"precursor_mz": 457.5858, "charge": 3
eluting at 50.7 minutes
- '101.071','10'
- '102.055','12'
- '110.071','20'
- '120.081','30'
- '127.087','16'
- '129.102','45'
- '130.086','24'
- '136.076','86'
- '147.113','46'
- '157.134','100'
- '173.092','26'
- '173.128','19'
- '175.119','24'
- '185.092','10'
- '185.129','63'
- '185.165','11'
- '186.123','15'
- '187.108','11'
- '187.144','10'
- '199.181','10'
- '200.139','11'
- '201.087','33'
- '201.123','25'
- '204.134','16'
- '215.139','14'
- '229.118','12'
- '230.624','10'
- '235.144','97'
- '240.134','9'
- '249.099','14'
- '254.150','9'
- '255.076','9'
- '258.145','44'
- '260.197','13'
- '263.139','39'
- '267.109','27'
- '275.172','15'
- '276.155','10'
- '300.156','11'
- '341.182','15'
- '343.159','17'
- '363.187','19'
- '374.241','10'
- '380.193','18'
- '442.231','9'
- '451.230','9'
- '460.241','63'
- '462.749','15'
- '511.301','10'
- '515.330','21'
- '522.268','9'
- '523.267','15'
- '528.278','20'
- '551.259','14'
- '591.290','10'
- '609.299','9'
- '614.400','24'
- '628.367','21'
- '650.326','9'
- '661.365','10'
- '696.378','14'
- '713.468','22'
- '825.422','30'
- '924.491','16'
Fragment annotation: 147.113: y1+, 204.134: y2+, 275.172: y3+, 374.241: y4+, 511.301: y5+, 696.378: y7+, 825.422: y8+, 924.491: y9+, 462.749: y9++, 363.187: y10+++, 185.129: b2+, 129.102: y1-H2O+, 130.086: y1-NH3+, 186.123: y2-H2O+, 187.108: y2-NH3+, 258.145: y3-NH3+, 157.134: a2+, 343.159: int VEN, 102.055: immonium E, 110.071: immonium H, 136.076: immonium Y
Sequence: ALVYVENAHVAGK
Reliability: confident, 99%
Elemental formula: C62H99N17O18 | Theoretical neutral mass: 1369.7354 Da | Error: +0.1 ppm | Intensity explained: 44% | Cleavages seen: 10 of 12 | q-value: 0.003 | Cleavage: one end was not made by the enzyme | Residues whose order the peaks leave open: A1-L2, N7-A8

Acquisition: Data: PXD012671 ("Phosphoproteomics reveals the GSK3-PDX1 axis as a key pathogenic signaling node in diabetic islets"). Species listed for the study: Homo sapiens and Mus musculus. Proteolysis: trypsin. Mass spectrometer: Q Exactive. Fragmentation method: HCD.